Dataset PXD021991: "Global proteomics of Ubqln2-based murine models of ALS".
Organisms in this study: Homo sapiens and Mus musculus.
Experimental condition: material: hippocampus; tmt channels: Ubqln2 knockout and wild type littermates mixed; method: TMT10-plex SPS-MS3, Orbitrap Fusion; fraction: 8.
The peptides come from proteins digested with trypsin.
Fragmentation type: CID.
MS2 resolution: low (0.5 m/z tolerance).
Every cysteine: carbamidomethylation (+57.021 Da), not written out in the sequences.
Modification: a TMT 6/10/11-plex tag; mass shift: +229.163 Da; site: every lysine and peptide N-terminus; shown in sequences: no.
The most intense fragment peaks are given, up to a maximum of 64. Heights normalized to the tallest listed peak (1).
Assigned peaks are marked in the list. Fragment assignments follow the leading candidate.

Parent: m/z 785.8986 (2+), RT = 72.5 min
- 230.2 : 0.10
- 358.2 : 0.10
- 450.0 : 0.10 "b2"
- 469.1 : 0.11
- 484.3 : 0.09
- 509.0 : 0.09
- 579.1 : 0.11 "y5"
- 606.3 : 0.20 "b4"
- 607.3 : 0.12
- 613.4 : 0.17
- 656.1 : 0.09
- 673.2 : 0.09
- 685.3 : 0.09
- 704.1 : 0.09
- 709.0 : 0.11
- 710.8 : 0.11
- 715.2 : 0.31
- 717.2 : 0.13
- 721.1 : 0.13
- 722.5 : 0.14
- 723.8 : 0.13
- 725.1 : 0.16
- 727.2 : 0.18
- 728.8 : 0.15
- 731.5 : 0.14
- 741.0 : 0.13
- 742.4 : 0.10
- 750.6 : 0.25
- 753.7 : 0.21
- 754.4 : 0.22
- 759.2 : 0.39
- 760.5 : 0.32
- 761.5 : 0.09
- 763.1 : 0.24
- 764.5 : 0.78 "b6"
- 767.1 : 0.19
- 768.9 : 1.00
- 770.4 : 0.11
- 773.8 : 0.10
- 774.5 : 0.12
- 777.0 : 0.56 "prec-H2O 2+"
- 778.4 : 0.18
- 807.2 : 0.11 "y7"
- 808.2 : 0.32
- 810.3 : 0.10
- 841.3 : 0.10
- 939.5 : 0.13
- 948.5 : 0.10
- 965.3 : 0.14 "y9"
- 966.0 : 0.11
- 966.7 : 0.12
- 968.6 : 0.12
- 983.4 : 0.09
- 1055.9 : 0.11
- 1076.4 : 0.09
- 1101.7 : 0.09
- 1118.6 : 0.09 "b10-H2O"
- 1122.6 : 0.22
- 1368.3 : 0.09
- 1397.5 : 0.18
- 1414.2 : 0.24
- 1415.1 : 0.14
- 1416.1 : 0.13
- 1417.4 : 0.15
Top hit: GYGVGTPMGSPYR (confidence 90%)
Modifications: only the fixed ones | Calculated mass: 1569.7813 Da | Matched intensity: 19% | Cleavages seen: 4 of 12 | Measured neutral mass: 1569.783 Da | Order not shown by the fragments: G1-Y2, G3-V4, G5-T6, P7-M8, G9-R13